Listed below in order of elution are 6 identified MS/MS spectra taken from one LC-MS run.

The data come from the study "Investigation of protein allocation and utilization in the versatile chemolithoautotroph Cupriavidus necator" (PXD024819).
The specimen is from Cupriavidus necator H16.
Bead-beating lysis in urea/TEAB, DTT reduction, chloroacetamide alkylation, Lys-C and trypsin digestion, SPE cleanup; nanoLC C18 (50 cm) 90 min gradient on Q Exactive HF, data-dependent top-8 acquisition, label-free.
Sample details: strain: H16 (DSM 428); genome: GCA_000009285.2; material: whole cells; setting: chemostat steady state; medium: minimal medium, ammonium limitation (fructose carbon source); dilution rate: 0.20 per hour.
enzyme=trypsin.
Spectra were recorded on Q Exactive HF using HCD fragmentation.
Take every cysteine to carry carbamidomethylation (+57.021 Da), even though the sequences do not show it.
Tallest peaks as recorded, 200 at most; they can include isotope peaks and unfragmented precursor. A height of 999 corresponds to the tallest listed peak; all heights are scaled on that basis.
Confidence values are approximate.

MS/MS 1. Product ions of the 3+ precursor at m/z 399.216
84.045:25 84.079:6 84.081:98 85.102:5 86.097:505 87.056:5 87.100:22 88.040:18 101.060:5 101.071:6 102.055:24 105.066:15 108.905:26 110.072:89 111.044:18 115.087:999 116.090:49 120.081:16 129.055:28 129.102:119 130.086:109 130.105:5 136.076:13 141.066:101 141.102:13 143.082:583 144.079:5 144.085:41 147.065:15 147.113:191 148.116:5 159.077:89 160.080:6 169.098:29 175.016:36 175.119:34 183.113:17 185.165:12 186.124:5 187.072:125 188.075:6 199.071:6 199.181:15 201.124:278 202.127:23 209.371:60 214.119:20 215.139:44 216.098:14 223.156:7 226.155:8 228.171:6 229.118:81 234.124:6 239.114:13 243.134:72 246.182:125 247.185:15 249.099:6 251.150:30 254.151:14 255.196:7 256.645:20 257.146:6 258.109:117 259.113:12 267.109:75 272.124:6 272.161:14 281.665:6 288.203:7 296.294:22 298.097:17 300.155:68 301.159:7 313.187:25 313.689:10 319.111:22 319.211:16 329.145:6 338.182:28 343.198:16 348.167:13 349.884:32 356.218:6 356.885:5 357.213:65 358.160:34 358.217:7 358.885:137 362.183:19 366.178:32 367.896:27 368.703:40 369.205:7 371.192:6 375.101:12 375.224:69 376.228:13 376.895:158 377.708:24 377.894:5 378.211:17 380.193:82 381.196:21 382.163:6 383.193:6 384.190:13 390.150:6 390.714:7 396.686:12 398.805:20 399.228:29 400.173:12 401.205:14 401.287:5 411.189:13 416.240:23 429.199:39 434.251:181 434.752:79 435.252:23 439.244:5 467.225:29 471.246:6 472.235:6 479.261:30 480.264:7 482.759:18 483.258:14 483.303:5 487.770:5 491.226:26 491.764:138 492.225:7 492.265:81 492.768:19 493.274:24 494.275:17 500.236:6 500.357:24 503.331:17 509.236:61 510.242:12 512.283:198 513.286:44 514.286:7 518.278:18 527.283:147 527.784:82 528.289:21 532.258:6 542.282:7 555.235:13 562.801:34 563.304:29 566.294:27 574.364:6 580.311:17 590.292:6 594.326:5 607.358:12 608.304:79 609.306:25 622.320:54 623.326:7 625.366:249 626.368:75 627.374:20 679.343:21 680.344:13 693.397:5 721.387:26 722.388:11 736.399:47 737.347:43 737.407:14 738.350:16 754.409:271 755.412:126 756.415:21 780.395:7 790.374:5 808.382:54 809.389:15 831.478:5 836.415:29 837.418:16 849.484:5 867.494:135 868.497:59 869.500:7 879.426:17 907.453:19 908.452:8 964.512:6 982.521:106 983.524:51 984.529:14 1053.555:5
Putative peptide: AAADLELHEVK 99%
Peak annotations: 115.087 a2; 143.082 b2; 86.097 imm. L/I; 201.124 internal-DL-CO; 754.409 y6; 625.366 y5; 512.283 y4; 147.113 y1; 434.251 y7++; 527.283 y9++; 491.764 y8++; 867.494 y7; 755.412 y6 iso1; 187.072 internal-AD; 246.182 y2; 129.102 y1-H2O; 258.109 internal-AAD; 130.086 y1-NH3; 982.521 y8; 84.081 imm. K-NH3; 159.077 internal-AD-CO; 110.072 imm. H; 527.784 y9++ iso1; 380.193 internal-ELH; 492.265 y8++ iso1; 229.118 internal-DL; 434.752 y7++ iso1; 267.109 internal-HE; 626.368 y5 iso1; 243.134 internal-LE; 375.224 y3; 300.155 internal-ADL; 357.213 y3-H2O; 509.236 internal-ELHE; 868.497 y7 iso1; 983.524 y8 iso1; 116.090 a2 iso1; 736.399 y6-H2O; 215.139 internal-LE-CO; 513.286 y4 iso1; 144.085 b2 iso1; 368.703 y6-H2O++; 429.199 internal-ADLE; 562.801 y10++; 358.160 internal-DLE; 366.178 internal-HEV; 251.150 internal-LH; 479.261 internal-LHEV; 563.304 y10++ iso1; 84.045 imm. E-H2O; 313.187 y5++; 377.708 y6++; 493.274 internal-LELH; 102.055 imm. E; 435.252 y7++ iso2; 202.127 internal-DL-CO iso1; 87.100 imm. L/I iso1; 756.415 y6 iso2; 528.289 y9++ iso2; 381.196 internal-ELH iso1; 627.374 y5 iso2; 214.119 b3; 256.645 y4++; 362.183 internal-ELH-H2O; 492.768 y8++ iso2; 518.278 y9-H2O++; 482.759 y8-H2O++; 88.040 imm. D; 378.211 y6++ iso1; 494.275 y4-H2O; 247.185 y2 iso1; 984.529 y8 iso2; 483.258 y8-H2O++ iso1; 737.407 y6-H2O iso1; 348.167 internal-HEV-H2O; 376.228 y3 iso1; 239.114 internal-HE-CO; 607.358 y5-H2O; 510.242 internal-ELHE iso1; 259.113 internal-AAD iso1; 313.689 y5++ iso1; 514.286 y4 iso2; 869.500 y7 iso2; 301.159 internal-ADL iso1; 369.205 y6-H2O++ iso1; 223.156 internal-LH-CO; 358.217 y3-H2O iso1; 480.264 internal-LHEV iso1; 249.099 internal-HE-H2O; 188.075 internal-AD iso1; 471.246 internal-DLEL; 228.171 y2-H2O; 329.145 b4; 964.512 y8-H2O; 371.192 internal-AADL; 257.146 y4++ iso1; 160.080 internal-AD-CO iso1; 356.218 internal-LEL; 186.124 a3; 148.116 y1 iso1; 130.105 y1-H2O iso1; 1053.555 y9; 849.484 y7-H2O

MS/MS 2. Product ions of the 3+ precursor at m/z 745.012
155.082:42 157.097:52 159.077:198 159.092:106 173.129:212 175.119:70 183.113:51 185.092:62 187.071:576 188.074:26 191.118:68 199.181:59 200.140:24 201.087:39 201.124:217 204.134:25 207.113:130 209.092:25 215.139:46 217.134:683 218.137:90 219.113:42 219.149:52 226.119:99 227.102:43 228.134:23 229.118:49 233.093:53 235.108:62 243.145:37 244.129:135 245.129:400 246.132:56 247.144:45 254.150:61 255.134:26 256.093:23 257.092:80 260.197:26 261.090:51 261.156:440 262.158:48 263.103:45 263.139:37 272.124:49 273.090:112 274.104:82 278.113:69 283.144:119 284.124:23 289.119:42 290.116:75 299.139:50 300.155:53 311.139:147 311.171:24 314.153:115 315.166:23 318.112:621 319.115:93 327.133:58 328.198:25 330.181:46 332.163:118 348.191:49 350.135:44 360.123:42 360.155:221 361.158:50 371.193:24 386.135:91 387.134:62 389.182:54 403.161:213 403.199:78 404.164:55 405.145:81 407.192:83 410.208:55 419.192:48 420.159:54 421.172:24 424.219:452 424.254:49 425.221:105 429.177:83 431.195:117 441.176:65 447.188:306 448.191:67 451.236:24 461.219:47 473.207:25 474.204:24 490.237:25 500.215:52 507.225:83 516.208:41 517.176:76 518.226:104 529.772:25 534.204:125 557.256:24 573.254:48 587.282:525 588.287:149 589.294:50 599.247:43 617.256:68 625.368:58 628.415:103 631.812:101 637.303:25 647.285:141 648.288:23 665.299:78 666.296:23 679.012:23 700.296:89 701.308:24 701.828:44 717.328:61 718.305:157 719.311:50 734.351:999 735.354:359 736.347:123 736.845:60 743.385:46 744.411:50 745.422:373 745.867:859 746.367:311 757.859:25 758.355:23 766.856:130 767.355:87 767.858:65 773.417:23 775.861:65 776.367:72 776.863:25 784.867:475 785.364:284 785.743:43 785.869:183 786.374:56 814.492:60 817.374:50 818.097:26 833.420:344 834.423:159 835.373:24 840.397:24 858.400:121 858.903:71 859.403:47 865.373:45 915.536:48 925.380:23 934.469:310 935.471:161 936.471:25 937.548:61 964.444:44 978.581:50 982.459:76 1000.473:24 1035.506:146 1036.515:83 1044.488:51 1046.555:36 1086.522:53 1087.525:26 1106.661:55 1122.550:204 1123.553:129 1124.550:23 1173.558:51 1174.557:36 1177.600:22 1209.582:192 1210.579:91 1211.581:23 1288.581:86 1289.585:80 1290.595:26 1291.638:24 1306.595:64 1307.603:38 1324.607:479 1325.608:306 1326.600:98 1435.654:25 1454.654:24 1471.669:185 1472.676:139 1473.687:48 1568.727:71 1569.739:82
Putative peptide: GEMLSFPFN(+0.98)SSTTVFYYNK 99%
Peak annotations: 734.351 y5; 217.134 internal-FP-CO; 318.112 b3; 187.071 b2; 587.282 y4; 1324.607 y11; 784.867 y13++; 424.219 y3; 261.156 y2; 245.129 internal-FP; 735.354 y5 iso1; 833.420 y6; 934.469 y7; 447.188 internal-PFN(+0.98)S; 1325.608 y11 iso1; 785.364 y13++ iso1; 360.155 internal-PFN(+0.98); 201.124 internal-LS; 173.129 internal-LS-CO; 1122.550 y9; 159.077 a2; 1209.582 y10; 1471.669 y12; 785.869 y13++ iso2; 935.471 y7 iso1; 834.423 y6 iso1; 588.287 y4 iso1; 311.139 internal-FY; 1035.506 y8; 647.285 b6-H2O; 1472.676 y12 iso1; 244.129 y2-NH3; 207.113 internal-SF-CO; 1123.553 y9 iso1; 736.347 y12++; 858.400 y14++; 283.144 internal-FY-CO; 332.163 internal-MLS; 431.195 b4; 314.153 internal-MLS-H2O; 425.221 y3 iso1; 518.226 b5; 1326.600 y11 iso2; 319.115 b3 iso1; 1210.579 y10 iso1; 218.137 internal-FP-CO iso1; 1036.515 y8 iso1; 507.225 internal-FPFN(+0.98); 407.192 y3-NH3; 1569.739 y13 iso1; 403.199 a4; 665.299 b6; 290.116 a3; 776.367 y13-H2O++ iso1; 858.903 y14++ iso1; 1568.727 y13; 278.113 internal-YN; 448.191 internal-PFN(+0.98)S iso1; 775.861 y13-H2O++; 441.176 internal-YYN; 1306.595 y11-H2O; 235.108 internal-SF; 717.328 y5-NH3; 736.845 y12++ iso1; 327.133 internal-YY; 246.132 internal-FP iso1; 786.374 y13++ iso3; 410.208 internal-VFY; 219.149 internal-VF-CO; 500.215 b5-H2O; 261.090 internal-EM; 183.113 internal-LS-H2O; 299.139 internal-YY-CO; 361.158 internal-PFN(+0.98) iso1; 589.294 y4 iso2; 348.191 internal-LSF; 262.158 y2 iso1; 1473.687 y12 iso2; 859.403 y14++ iso2; 330.181 internal-LSF-H2O; 247.144 internal-VF; 263.103 internal-FN(+0.98); 350.135 internal-FN(+0.98)S; 1307.603 y11-H2O iso1; 243.145 y2-H2O; 188.074 b2 iso1; 490.237 a5; 936.471 y7 iso2; 776.863 y13-H2O++ iso2; 637.303 a6; 1454.654 y12-NH3; 474.204 internal-FYY; 648.288 b6-H2O iso1; 1211.581 y10 iso2; 1124.550 y9 iso2; 666.296 b6 iso1

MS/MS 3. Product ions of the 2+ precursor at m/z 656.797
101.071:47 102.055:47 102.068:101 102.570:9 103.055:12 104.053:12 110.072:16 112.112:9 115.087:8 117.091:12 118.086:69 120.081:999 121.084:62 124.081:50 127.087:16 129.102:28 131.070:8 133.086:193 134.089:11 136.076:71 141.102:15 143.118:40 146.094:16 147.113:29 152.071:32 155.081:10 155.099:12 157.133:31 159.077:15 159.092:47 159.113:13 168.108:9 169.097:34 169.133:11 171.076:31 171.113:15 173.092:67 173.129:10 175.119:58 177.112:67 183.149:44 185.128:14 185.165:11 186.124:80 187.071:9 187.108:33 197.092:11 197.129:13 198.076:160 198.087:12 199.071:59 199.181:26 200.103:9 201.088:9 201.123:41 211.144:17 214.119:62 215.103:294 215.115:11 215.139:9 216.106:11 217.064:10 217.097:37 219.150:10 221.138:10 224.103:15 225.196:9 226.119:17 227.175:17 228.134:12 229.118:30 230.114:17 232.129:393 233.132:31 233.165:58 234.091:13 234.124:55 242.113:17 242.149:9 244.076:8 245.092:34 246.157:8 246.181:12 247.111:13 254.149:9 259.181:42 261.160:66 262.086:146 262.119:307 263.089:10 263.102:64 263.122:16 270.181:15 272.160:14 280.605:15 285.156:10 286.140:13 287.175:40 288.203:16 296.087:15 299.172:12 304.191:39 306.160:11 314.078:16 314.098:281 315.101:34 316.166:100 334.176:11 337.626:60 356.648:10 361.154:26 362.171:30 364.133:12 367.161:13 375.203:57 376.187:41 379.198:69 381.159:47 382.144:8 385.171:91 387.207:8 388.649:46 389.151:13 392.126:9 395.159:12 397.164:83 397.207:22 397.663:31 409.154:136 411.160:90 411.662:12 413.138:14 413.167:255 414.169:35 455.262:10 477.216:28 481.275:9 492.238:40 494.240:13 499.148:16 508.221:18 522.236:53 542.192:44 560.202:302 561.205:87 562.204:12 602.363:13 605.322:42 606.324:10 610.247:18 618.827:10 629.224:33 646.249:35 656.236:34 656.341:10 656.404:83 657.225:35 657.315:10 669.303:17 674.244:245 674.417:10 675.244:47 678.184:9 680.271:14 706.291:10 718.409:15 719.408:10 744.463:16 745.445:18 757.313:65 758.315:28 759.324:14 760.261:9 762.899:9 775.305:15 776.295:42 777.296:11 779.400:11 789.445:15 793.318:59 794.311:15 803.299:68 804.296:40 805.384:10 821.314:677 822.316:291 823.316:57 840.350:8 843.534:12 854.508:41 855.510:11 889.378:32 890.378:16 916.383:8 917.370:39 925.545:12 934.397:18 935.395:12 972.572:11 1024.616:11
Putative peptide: (+26.02)-DGDVM(+15.99)NFLFNV 85%
Peak annotations: 120.081 imm. F; 821.314 b7; 232.129 y2; 262.119 internal-NF; 560.202 b5; 215.103 y2-NH3; 822.316 b7 iso1; 314.098 b3; 413.167 b4; 674.244 b6; 262.086 internal-M(+15.99)N; 409.154 internal-M(+15.99)NF; 385.171 a4; 561.205 b5 iso1; 118.086 y1; 379.198 y3; 803.299 b7-H2O; 261.160 internal-FL; 757.313 b7-CH4SO; 214.119 y2-H2O; 121.084 imm. F iso1; 199.071 b2; 793.318 a7; 233.165 internal-FL-CO; 823.316 b7 iso2; 375.203 internal-NFL; 234.124 internal-NF-CO; 522.236 internal-M(+15.99)NFL; 675.244 b6 iso1; 542.192 b5-H2O; 804.296 b7-H2O iso1; 917.370 b8-NH3; 646.249 a6; 414.169 b4 iso1; 315.101 b3 iso1; 233.132 y2 iso1; 171.076 a2; 362.171 y3-NH3; 758.315 b7-CH4SO iso1; 361.154 internal-VM(+15.99)N; 610.247 b6-CH4SO; 508.221 internal-VM(+15.99)NF; 934.397 b8; 263.122 internal-NF iso1; 296.087 b3-H2O; 759.324 b7-CH4SO iso2; 247.111 internal-VM(+15.99); 234.091 internal-M(+15.99)N-CO; 935.395 b8 iso1; 104.053 imm. M; 395.159 b4-H2O; 562.204 b5 iso2; 216.106 y2-NH3 iso1; 263.089 internal-M(+15.99)N iso1; 916.383 b8-H2O

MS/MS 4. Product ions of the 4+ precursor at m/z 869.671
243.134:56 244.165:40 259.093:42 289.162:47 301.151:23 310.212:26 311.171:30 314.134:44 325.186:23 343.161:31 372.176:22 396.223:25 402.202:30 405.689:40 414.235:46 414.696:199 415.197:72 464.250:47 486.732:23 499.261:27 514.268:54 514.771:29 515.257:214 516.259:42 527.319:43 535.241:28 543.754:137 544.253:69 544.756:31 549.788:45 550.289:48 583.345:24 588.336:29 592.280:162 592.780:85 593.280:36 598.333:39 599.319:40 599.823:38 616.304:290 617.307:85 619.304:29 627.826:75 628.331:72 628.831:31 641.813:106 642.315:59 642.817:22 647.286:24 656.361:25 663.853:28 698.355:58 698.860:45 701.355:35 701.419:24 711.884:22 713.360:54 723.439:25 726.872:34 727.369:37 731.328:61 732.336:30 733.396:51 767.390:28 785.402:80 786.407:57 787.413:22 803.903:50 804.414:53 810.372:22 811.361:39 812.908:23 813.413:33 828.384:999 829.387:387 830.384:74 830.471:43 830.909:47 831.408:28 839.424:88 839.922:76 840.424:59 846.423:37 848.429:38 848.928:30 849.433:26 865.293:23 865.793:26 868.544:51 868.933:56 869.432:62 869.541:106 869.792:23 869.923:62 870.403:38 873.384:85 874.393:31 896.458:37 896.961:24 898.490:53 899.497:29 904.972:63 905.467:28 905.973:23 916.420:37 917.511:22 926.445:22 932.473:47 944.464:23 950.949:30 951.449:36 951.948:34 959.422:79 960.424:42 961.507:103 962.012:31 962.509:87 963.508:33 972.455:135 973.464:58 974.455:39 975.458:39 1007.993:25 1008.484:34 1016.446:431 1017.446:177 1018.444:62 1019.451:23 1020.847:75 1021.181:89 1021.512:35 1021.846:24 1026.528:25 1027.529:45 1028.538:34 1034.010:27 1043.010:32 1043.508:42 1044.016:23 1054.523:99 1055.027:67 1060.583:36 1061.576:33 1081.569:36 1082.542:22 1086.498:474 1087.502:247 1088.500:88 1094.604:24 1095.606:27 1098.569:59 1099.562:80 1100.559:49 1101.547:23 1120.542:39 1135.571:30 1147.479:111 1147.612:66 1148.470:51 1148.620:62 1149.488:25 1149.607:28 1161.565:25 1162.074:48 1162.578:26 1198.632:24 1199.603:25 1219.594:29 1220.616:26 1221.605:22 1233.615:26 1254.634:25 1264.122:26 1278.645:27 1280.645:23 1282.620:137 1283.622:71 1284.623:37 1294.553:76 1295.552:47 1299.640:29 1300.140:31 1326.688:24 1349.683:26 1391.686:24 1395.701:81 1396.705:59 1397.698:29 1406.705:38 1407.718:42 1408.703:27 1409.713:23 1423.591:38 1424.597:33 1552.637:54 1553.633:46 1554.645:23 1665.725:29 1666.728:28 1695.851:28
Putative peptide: DNIRVN(+0.98)CVNPVIGATALLEEFMGMPDTPENR isolated at M+2 90%
Peak annotations: 828.384 y7; 1086.498 b9; 1016.446 y9; 829.387 y7 iso1; 616.304 y5; 1087.502 b9 iso1; 515.257 y4; 414.696 y7++; 1017.446 y9 iso1; 592.280 b10++; 543.754 b9++; 1282.620 b11; 972.455 b8; 1147.479 y10; 641.813 b11++; 961.507 b18++; 1088.500 b9 iso2; 839.424 b16-H2O++; 962.509 b18++ iso2; 617.307 y5 iso1; 873.384 b7; 592.780 b10++ iso1; 1395.701 b12; 959.422 y8; 839.922 b16-H2O++ iso1; 1294.553 y11; 830.384 y7 iso2; 415.197 y7++ iso1; 1283.622 b11 iso1; 544.253 b9++ iso1; 904.972 b17++; 1018.444 y9 iso2; 731.328 y6; 1396.705 b12 iso1; 642.315 b11++ iso1; 840.424 b16-H2O++ iso2; 973.464 b8 iso1; 698.355 b12++; 243.134 internal-LE; 713.360 b6; 1552.637 y13; 803.903 b15-H2O++; 289.162 y2; 1295.552 y11 iso1; 1553.633 y13 iso1; 698.860 b12++ iso1; 314.134 internal-PDT; 259.093 internal-EE; 516.259 y4 iso1; 960.424 y8 iso1; 405.689 y7-H2O++; 598.333 b5; 811.361 y7-NH3; 848.429 b16++; 1423.591 y12; 1284.623 b11 iso2; 916.420 y16-H2O++; 727.369 b13++ iso1; 896.458 b17-NH3++; 593.280 b10++ iso2; 726.872 b13++; 1424.597 y12 iso1; 813.413 b15++ iso1; 962.012 b18++ iso1; 544.756 b9++ iso2; 874.393 b7 iso1; 343.161 b3; 848.928 b16++ iso1; 732.336 y6 iso1; 311.171 internal-VNP; 1665.725 y14; 1397.698 b12 iso2; 905.467 b17++ iso1; 1666.728 y14 iso1; 535.241 b9-NH3++; 1695.851 b16; 499.261 b4; 310.212 internal-PVI; 849.433 b16++ iso2; 1220.616 b22-H2O++; 896.961 b17-NH3++ iso1; 812.908 b15++; 944.464 a8; 1019.451 y9 iso3; 301.151 internal-GATA; 486.732 b8++; 905.973 b17++ iso2; 1554.645 y13 iso2; 810.372 y7-H2O; 372.176 internal-LEE; 642.817 b11++ iso2

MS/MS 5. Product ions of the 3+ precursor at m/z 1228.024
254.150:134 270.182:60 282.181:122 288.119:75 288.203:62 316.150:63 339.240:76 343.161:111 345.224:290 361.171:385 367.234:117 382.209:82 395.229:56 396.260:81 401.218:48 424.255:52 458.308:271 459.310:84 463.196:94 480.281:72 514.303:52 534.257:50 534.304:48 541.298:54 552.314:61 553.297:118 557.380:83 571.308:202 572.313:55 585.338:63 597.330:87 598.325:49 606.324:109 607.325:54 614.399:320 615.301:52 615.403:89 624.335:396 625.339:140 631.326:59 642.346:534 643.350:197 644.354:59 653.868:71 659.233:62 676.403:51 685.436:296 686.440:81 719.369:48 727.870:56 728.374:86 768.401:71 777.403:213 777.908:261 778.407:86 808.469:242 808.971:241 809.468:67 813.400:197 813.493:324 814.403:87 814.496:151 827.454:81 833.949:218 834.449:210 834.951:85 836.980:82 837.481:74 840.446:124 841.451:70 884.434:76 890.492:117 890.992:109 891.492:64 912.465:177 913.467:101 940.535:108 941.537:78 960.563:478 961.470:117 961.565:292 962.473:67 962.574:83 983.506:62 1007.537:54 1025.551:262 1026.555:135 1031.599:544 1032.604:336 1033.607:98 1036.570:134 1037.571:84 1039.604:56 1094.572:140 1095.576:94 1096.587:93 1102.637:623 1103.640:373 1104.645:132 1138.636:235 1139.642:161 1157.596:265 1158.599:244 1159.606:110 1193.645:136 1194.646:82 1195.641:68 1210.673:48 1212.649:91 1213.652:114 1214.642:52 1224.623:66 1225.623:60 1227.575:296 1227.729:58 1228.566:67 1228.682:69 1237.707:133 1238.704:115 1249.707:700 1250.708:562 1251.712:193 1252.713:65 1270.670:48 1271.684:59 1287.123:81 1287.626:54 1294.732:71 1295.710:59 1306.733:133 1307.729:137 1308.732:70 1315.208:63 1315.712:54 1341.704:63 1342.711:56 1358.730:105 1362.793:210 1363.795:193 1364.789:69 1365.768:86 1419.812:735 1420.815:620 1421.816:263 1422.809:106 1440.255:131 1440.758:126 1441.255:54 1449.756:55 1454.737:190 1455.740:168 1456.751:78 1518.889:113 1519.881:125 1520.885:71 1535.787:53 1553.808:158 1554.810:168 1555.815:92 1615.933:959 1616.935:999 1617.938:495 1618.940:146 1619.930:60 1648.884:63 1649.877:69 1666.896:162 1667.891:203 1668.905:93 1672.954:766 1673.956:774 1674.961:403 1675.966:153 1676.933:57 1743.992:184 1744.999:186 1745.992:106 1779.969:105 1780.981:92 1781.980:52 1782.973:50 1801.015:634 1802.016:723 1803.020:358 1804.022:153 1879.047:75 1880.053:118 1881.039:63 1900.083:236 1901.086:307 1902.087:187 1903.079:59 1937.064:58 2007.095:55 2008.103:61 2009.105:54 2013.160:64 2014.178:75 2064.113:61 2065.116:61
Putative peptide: STATPLAPTPVTTTDVLIVGAGPVGLFAAFQAGVLGLR isolated at M+3 99%
Peak annotations: 1616.935 y16 iso1; 1615.933 y16; 1673.956 y17 iso1; 1672.954 y17; 1419.812 y14; 1802.016 y19 iso1; 1249.707 y12; 1801.015 y19; 1102.637 y11; 1420.815 y14 iso1; 1250.708 y12 iso1; 1031.599 y10; 642.346 b7; 1617.938 y16 iso2; 960.563 y9; 1674.961 y17 iso2; 624.335 b7-H2O; 361.171 b4; 1103.640 y11 iso1; 1803.020 y19 iso2; 1032.604 y10 iso1; 813.493 y8; 614.399 y6; 1901.086 y20 iso1; 685.436 y7; 961.565 y9 iso1; 345.224 y3; 458.308 y4; 1421.816 y14 iso2; 808.469 y16++; 808.971 y16++ iso1; 1900.083 y20; 1362.793 y13; 1667.891 b17 iso1; 571.308 b6; 643.350 b7 iso1; 1363.795 y13 iso1; 1251.712 y12 iso2; 1454.737 b15; 1902.087 y20 iso2; 1744.999 y18 iso1; 1743.992 y18; 1455.740 b15 iso1; 1554.810 b16 iso1; 1666.896 b17; 1553.808 b16; 1675.966 y17 iso3; 1804.022 y19 iso3; 814.496 y8 iso1; 1618.940 y16 iso3; 625.339 b7-H2O iso1; 254.150 internal-GPV; 1036.570 b11; 1104.645 y11 iso2; 1519.881 y15 iso1; 840.446 b9; 282.181 internal-PLA; 553.297 b6-H2O; 1880.053 b19 iso1; 367.234 internal-PVGL; 1518.889 y15; 343.161 b4-H2O; 1422.809 y14 iso3; 1745.992 y18 iso2; 1779.969 b18; 1033.607 y10 iso2; 1668.905 b17 iso2; 1780.981 b18 iso1; 1555.815 b16 iso2; 615.403 y6 iso1; 459.310 y4 iso1; 1037.571 b11 iso1; 557.380 y5; 962.574 y9 iso2; 836.980 y17++; 686.440 y7 iso1; 1456.751 b15 iso2; 2014.178 y21 iso1; 1879.047 b19; 837.481 y17++ iso1; 480.281 internal-PLAPT; 1520.885 y15 iso2; 841.451 b9 iso1; 1364.789 y13 iso2; 1649.877 b17-H2O iso1; 809.468 y16++ iso2; 1252.713 y12 iso3; 2013.160 y21; 316.150 internal-TDV; 1648.884 b17-H2O; 585.338 internal-PVGLFA; 288.203 y2; 2008.103 b21 iso1; 2064.113 b22; 2065.116 b22 iso1; 270.182 internal-IVG; 644.354 b7 iso2; 1903.079 y20 iso3; 395.229 internal-PTPV; 2007.095 b21; 572.313 b6 iso1; 2009.105 b21 iso2; 1535.787 b16-H2O; 615.301 internal-PVTTTD; 1781.980 b18 iso2; 514.303 internal-PVGLF; 1782.973 b18 iso3

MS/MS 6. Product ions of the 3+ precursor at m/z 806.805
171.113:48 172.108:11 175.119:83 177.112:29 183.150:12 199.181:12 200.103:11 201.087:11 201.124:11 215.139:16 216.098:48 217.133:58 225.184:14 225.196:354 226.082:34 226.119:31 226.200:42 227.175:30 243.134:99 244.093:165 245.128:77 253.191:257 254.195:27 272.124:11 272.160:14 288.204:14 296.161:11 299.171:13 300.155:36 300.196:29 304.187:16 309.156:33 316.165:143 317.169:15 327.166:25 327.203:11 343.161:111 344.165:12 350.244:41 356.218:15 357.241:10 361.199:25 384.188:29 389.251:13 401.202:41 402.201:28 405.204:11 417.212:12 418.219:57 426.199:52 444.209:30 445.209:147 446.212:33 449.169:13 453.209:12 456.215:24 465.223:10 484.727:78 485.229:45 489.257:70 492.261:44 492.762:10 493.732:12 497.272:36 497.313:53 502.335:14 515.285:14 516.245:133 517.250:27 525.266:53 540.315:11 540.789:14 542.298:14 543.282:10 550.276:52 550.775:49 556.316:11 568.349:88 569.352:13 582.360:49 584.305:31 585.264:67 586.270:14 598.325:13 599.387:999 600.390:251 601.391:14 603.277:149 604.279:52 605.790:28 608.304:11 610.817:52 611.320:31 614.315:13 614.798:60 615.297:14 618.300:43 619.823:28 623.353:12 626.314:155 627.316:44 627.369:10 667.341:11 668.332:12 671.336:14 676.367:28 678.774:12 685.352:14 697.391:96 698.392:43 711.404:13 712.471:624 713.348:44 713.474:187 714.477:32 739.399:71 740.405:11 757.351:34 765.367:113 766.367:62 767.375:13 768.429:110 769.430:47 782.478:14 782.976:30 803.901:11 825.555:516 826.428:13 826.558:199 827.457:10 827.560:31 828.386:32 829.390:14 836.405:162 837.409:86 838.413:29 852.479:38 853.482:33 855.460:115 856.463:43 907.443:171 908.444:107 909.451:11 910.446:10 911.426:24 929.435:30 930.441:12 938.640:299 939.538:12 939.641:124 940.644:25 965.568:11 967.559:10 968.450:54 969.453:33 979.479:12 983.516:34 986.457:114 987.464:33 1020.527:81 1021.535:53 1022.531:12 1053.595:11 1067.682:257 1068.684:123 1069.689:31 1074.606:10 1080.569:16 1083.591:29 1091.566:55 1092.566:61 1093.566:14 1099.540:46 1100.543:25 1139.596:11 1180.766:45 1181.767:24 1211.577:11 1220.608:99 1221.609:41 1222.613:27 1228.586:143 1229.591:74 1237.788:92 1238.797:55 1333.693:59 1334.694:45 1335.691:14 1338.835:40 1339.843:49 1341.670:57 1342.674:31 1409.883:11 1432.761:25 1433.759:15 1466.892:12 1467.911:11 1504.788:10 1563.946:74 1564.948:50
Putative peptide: (+26.02)-LLPFAEASPGATGLELLLPLTLR 85%
Peak annotations: 599.387 y5; 712.471 y6; 825.555 y7; 225.196 a2; 938.640 y8; 253.191 b2; 1067.682 y9; 600.390 y5 iso1; 826.558 y7 iso1; 713.474 y6 iso1; 603.277 internal-PFAEAS; 445.209 internal-PFAE; 316.165 internal-PFA; 516.245 internal-PFAEA; 939.641 y8 iso1; 1068.684 y9 iso1; 855.460 b8; 768.429 b7; 243.134 internal-LE; 697.391 b6; 1237.788 y11; 568.349 b5; 175.119 y1; 245.128 internal-PF; 1563.946 y15; 217.133 internal-PF-CO; 1238.797 y11 iso1; 497.313 b4; 604.279 internal-PFAEAS iso1; 1564.948 y15 iso1; 1339.843 y12 iso1; 582.360 y5-NH3; 171.113 internal-GL; 769.430 b7 iso1; 1180.766 y10; 698.392 b6 iso1; 856.463 b8 iso1; 226.200 a2 iso1; 401.202 internal-TGLE; 350.244 b3; 1338.835 y12; 497.272 internal-PGATGL; 300.155 internal-GLE; 446.212 internal-PFAE iso1; 714.477 y6 iso2; 827.560 y7 iso2; 226.119 internal-PGA; 1069.689 y9 iso2; 227.175 internal-LL; 384.188 internal-PGATG; 300.196 y5++; 254.195 b2 iso1; 517.250 internal-PFAEA iso1; 940.644 y8 iso2; 327.166 internal-PGAT; 1181.767 y10 iso1; 215.139 internal-LT; 1080.569 b11; 317.169 internal-PFA iso1; 356.218 internal-LEL; 272.160 internal-TGL; 288.204 y2; 601.391 y5 iso2; 502.335 y4; 782.478 y15++; 389.251 y3; 569.352 b5 iso1; 199.181 internal-LL-CO; 1466.892 y14; 272.124 internal-AEA; 1409.883 y13; 201.087 internal-AE; 1074.606 y21-H2O++